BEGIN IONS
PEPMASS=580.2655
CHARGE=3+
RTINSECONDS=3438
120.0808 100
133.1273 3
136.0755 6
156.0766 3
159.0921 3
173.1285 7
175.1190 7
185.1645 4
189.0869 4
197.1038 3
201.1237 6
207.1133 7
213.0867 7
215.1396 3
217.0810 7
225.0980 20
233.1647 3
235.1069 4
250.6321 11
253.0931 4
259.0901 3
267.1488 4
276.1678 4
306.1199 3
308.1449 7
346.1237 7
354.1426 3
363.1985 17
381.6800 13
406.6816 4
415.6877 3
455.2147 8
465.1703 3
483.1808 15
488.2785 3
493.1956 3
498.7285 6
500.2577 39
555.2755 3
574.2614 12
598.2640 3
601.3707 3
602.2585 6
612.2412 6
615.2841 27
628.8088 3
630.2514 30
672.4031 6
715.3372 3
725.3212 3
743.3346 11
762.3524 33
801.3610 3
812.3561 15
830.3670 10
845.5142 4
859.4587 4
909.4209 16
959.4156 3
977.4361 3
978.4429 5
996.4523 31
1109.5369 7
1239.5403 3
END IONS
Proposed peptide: HSEEFLSFFDHSTR
Match probability: 99%
Mods: none
Calculated monoisotopic mass: 1737.7747 Da
Bond coverage: 13 of 13
Protein: Cytoplasmic dynein 1 intermediate chain 2 (DYNC1I2, Q13409)
Location: 218-231
Taxon: Homo sapiens
Neutral mass: 1737.775 Da
Order not shown by the fragments: none
Fragment assignments:
y1 175.12
y2 276.17
y3 363.20
y4 500.26
y4++ 250.63
y5 615.28
y5++ 308.14
y6 762.35
y6++ 381.68
y7 909.42
y7++ 455.21
y8 996.45
y8++ 498.73
y9 1109.54
y9++ 555.28
y10++ 628.81
y13++ 801.36
b2 225.10
b3 354.14
b4 483.18
b5 630.25
b6 743.33
b7 830.37
b7++ 415.69
b8 977.44
b10 1239.54
y8-H2O 978.44
b4-H2O 465.17
b5-H2O 612.24
b6-H2O 725.32
b7-H2O 812.36
b7-H2O++ 406.68
a2 197.10
a5 602.26
a6 715.34
precursor-H2O+++ 574.26
int(LS-CO) 173.13
int(ST) 189.09
int(LS) 201.12
int(SF-CO) 207.11
int(SE) 217.08
int(SF) 235.11
int(DH) 253.09
int(EE) 259.09
int(SEE) 346.12
int(SEEF) 493.20
imm F 120.08

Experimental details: The sample was taken from Homo sapiens. Sample conditions: strain: HCA2-hTert; material: primary fibroblasts; genotype: ATG5 knockout; treatment: heavy SILAC labeling (13C6 Arg, 13C6 Lys); time: 4 days of labeling; medium: SILAC MEM with 15% dialyzed FBS; setting: confluent quiescent culture; fraction: 5. Spectra were acquired by HCD fragmentation.